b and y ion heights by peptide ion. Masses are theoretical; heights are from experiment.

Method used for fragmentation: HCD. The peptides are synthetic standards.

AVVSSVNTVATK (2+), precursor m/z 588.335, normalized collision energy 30
147.113 24 y1
171.113 86 b2
248.160 5 y2
270.181 21 b3
319.198 14 y3
357.213 7 b4
418.266 5 y4
503.282 8 y10++
519.314 6 y5
633.357 25 y6
732.425 21 y7
819.457 40 y8
906.489 100 y9
1005.557 64 y10

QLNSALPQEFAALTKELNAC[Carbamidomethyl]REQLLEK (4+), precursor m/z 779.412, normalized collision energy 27
147.113 2 y1
242.150 11 b2
276.155 1 y2
356.193 2 b3
389.239 1 y3
443.225 1 b4
514.262 2 b5
577.973 1 y14+++
615.668 1 y15+++
627.346 3 b6
639.347 1 y16+++
663.026 1 y17+++
687.364 1 y11++
712.049 2 y18+++
724.399 1 b7
751.885 1 y12++
755.063 1 y19+++
759.425 1 y6
797.749 3 y20+++
815.933 1 y13++
830.100 100 y21+++
866.457 5 y14++
867.795 25 y22+++
871.460 1 b16++
891.474 8 y23+++
920.485 6 y24+++
922.999 3 y15++
958.499 11 y25+++
958.517 11 y16++
981.500 1 b9
990.178 1 b26+++
994.036 5 y17++
996.194 1 y26+++
1067.570 4 y18++
1132.091 4 y19++
1196.120 2 y20++
1244.647 16 y21++
1301.189 1 y22++
1336.707 1 y23++

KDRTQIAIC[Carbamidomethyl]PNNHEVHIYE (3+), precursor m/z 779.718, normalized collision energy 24
148.060 10 y1
311.124 89 y2
407.233 19 b7++
424.208 9 y3
463.775 20 b8++
543.790 44 b9++
561.267 16 y4
626.291 37 y10++
649.338 8 b11++
660.335 7 y5
706.307 19 y11++
762.849 8 y12++
774.889 8 b13++
789.378 5 y6
813.458 12 b7
839.410 27 b14++
888.944 50 b15++
926.542 19 b8
957.474 100 b16++
1014.016 79 b17++
1086.572 8 b9
1251.575 20 y10

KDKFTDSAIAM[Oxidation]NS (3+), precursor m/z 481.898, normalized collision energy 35
106.050 100 y1
220.093 50 y2
244.129 35 b2
310.674 3 b5++
367.128 6 y3
368.187 23 b6++
372.224 11 b3
411.703 9 b7++
447.222 61 b8++
503.764 49 b9++
519.293 12 b4
539.282 31 b10++
612.800 4 b11++
620.340 14 b5
735.367 12 b6
822.399 7 b7
893.436 54 b8
1006.520 12 b9
1077.557 10 b10

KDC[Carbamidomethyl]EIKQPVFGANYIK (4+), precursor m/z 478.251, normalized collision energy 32
147.113 20 y1
244.129 5 b2
260.197 14 y2
267.105 2 b4++
333.184 2 y6++
387.694 2 b6++
404.160 5 b3
406.719 10 y7++
423.260 15 y3
451.724 65 b7++
500.250 40 b8++
533.202 15 b4
537.303 22 y4
549.784 25 b9++
556.292 1 y14+++
608.340 16 y5
623.318 2 b10++
646.286 43 b5
651.829 3 b11++
665.362 84 y6
774.381 65 b6
812.430 100 y7
902.440 7 b7

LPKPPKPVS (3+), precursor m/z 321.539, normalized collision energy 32
106.050 12 y1
205.118 2 y2
211.144 1 b2
264.163 1 y5++
302.171 29 y3
312.689 12 y6++
339.239 1 b3
376.737 1 y7++
425.263 1 y8++
430.266 8 y4
527.319 16 y5
624.372 100 y6
752.466 2 y7